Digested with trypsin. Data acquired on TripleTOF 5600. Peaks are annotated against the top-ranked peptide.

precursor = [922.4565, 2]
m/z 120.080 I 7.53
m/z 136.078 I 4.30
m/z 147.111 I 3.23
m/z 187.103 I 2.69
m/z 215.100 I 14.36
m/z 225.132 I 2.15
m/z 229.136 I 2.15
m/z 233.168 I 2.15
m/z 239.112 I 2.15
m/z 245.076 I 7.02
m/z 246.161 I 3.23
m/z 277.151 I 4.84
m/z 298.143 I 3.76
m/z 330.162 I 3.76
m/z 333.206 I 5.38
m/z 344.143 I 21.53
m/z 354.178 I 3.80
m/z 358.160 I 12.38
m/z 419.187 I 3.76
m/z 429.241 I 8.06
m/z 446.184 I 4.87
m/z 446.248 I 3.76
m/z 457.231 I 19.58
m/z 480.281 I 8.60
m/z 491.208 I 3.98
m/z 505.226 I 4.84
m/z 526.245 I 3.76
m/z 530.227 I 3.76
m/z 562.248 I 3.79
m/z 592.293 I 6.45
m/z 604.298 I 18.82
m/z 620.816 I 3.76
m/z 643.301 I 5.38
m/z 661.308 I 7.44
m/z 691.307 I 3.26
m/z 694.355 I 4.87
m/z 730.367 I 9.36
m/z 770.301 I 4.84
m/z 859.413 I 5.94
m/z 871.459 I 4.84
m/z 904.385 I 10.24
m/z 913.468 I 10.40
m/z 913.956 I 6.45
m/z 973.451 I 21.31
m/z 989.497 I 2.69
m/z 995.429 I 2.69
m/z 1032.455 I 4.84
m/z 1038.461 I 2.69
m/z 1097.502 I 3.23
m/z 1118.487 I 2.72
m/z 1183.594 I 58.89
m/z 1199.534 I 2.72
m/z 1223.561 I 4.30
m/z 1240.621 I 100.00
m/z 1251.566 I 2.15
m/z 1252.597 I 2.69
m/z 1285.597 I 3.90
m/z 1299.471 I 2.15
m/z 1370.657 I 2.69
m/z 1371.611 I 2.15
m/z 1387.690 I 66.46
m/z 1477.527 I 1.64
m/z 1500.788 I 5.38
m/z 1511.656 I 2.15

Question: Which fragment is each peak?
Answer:
| m/z | ion |
|---|---|
| 147.111 | y(1) +K |
| 480.281 | y(4) +FSV |
| 730.367 | y(6) +SY |
| 859.413 | y(7) +E |
| 973.451 | y(8) +N |
| 1183.594 | y(10) +PI |
| 592.293 | y(10)++ |
| 1240.621 | y(11) +G |
| 620.816 | y(11)++ |
| 1387.690 | y(12) +F |
| 694.355 | y(12)++ |
| 1500.788 | y(13) +I |
| 215.100 | b(2) +VD |
| 344.143 | b(3) +E |
| 457.231 | b(4) +I |
| 604.298 | b(5) +F |
| 661.308 | b(6) +G |
| 871.459 | b(8) +PI |
| 1370.657 | y(12)-NH3 |
| 643.301 | b(6)-H2O |
| 1097.502 | b(10)-NH3 |
| 913.468 | precursor-H2O++ |
| 913.956 | precursor-NH3++ |
| 245.076 | int(DE) |
| 358.160 | int(DEI) |
| 505.226 | int(DEIF) |
| 120.080 | F immonium |
| 136.078 | Y immonium |

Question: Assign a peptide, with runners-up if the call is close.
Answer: VDEIFGPINESYFSVK, confident, 99%

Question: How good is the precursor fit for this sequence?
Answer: Taking 922.4593 as the calculated m/z, the error equals -3.0 ppm.

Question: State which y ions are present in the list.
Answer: y1, y4, y6, y7, y8, y10, y11, y12 and y13.

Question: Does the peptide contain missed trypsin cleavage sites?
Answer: The peptide contains none.